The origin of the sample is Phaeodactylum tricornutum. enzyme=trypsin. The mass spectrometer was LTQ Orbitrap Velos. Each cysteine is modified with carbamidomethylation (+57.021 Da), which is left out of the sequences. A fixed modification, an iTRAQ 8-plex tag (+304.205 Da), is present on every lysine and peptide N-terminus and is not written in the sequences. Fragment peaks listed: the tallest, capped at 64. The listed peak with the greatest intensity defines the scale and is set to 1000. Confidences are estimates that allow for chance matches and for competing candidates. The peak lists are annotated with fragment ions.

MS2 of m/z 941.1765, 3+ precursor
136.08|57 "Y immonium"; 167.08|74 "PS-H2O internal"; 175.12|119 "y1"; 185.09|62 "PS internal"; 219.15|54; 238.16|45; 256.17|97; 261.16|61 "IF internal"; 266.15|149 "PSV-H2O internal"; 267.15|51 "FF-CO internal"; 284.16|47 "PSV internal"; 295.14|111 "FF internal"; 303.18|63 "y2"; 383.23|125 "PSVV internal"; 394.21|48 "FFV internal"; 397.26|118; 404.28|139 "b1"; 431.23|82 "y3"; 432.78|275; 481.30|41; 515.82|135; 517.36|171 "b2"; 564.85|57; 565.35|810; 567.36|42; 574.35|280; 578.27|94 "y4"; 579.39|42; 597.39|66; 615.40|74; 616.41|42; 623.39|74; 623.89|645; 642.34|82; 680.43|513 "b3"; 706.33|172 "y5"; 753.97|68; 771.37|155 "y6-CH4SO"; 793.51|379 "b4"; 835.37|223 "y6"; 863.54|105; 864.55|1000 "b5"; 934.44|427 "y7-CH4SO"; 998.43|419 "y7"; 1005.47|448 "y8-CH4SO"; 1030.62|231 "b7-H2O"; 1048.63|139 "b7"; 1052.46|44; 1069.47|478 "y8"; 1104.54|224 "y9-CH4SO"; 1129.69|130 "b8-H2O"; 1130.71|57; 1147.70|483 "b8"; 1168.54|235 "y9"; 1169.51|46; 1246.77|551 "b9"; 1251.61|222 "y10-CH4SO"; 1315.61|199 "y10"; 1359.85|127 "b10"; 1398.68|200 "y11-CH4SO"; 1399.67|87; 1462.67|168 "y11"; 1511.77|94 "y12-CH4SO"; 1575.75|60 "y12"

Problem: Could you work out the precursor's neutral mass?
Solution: 2820.508 Da [(m/z − 1.00728) × 3].

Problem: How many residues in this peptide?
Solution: It has 21 residues.

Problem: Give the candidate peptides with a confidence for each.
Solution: VIYIAPSVVIFFVAYEQM[+15.9949]QQR
Estimated probability: 99%

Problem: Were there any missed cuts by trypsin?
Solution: There are none.

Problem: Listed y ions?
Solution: y1, y2, y3, y4, y5, y6, y7, y8, y9, y10, y11 and y12.